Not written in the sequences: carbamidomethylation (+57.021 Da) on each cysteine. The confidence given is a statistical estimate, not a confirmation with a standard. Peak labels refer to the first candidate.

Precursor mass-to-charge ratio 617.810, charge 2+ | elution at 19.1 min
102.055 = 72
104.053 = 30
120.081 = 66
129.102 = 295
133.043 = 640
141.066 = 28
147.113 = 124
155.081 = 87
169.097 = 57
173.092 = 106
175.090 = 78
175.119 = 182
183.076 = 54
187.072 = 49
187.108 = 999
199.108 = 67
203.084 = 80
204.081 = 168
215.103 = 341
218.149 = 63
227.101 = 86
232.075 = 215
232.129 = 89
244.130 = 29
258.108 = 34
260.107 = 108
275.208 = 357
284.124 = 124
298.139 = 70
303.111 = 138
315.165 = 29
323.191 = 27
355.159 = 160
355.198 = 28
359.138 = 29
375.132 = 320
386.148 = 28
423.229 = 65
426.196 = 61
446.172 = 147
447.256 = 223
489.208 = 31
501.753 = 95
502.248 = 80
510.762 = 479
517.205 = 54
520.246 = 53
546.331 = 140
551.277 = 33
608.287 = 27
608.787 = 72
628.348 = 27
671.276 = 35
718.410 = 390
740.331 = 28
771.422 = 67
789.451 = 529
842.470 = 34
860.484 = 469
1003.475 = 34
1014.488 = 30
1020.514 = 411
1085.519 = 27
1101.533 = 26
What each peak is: 147.113 is y1 +K; 275.208 is y2 +K; 447.256 is y4 +GD; 718.410 is y7 +TAV; 789.451 is y8 +A; 860.484 is y9 +A; 1020.514 is y10 +C; 510.762 is y10(2+); 215.103 is b2 +DV; 375.132 is b3 +C; 446.172 is b4 +A; 517.205 is b5 +A; 129.102 is y1-H2O; 842.470 is y9-H2O; 501.753 is y10-H2O(2+); 502.248 is y10-NH3(2+); 671.276 is b7-H2O; 187.108 is a2; 155.081 is int. AT-H2O; 173.092 is int. AT; 204.081 is int. CA-CO; 232.075 is int. CA; 244.130 is int. DK; 260.107 is int. VC; 303.111 is int. CAA; 315.165 is int. AATA; 133.043 is immonium C(cam)
Putative peptide: DVCAATAVGDKK
Posterior probability: 0.99
Alternatives: n/a
Mods: only the fixed ones
Chemical formula: C50H87N15O19S
Calculated mass: 1233.6023 Da
Explained intensity: 76%
Bond coverage: 7 of 11
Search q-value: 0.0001
Order not shown by the fragments: D1-V2, T6-V8, G9-D10

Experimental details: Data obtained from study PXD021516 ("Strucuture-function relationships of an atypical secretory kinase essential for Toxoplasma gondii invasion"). The sample is from Toxoplasma gondii GT1. The peptides result from digestion with trypsin. Tandem mass spectra were obtained on Q Exactive Plus.